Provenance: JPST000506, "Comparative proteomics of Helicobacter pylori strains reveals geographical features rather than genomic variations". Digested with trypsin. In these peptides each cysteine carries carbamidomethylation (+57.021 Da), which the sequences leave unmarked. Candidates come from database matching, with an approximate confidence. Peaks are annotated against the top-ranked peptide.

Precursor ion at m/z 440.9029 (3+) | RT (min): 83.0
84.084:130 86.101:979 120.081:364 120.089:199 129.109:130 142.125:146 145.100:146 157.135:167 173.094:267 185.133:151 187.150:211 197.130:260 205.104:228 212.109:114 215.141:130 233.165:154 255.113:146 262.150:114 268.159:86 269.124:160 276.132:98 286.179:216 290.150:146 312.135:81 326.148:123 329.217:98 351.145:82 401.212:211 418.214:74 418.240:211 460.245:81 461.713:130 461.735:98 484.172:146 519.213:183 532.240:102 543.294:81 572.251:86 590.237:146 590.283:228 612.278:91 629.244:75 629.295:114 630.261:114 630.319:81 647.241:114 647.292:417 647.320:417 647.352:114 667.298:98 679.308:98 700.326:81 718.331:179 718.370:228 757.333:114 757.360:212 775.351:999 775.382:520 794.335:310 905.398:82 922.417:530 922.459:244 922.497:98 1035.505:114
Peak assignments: y3 at 418.24 | y5 at 590.28 | y6 at 647.32 | y8 at 775.38 | y9 2+ at 461.71 | y10 at 1035.51 | b2 at 215.14 | b3 at 286.18 | y3-NH3 at 401.21 | y6-H2O at 629.30 | y7-H2O at 700.33 | y8-H2O at 757.36 | y9-NH3 at 905.40 | b2-H2O at 197.13 | imm F at 120.08
ID: ITALFGAGGDRDK
Certainty: high
Modifications: none
Molecular formula: C57H93N17O19
Explained intensity: 27%
Cleavages seen: 7 of 12
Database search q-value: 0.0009
Observed mass: 1319.687 Da